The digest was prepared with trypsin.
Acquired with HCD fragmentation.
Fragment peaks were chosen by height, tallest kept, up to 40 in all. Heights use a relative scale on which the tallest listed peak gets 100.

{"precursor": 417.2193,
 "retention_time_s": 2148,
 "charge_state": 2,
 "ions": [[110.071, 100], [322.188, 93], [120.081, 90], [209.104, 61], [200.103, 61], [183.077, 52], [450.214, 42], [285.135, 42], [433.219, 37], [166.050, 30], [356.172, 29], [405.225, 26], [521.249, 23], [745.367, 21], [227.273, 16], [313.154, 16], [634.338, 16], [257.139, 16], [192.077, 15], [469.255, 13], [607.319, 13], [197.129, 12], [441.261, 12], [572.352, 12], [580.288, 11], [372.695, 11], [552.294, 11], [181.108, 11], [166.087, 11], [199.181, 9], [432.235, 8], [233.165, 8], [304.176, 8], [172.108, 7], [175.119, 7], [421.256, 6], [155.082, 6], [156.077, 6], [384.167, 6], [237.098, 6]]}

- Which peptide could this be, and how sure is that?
  AQIAHFF
Confidence: almost certain, 99%
Runners-up: -

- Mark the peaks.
    110.07 H immonium
  120.08 F immonium
  166.09 y1
  172.11 a2
  181.11 int(AH-CO)
  183.08 b2-NH3
  200.10 b2
  209.10 int(AH)
  257.14 int(HF-CO)
  285.14 int(HF)
  313.15 y2
  322.19 int(IAH)
  356.17 int(AHF)
  450.21 y3
  469.26 int(IAHF)
  521.25 y4
  634.34 y5
  745.37 y6-NH3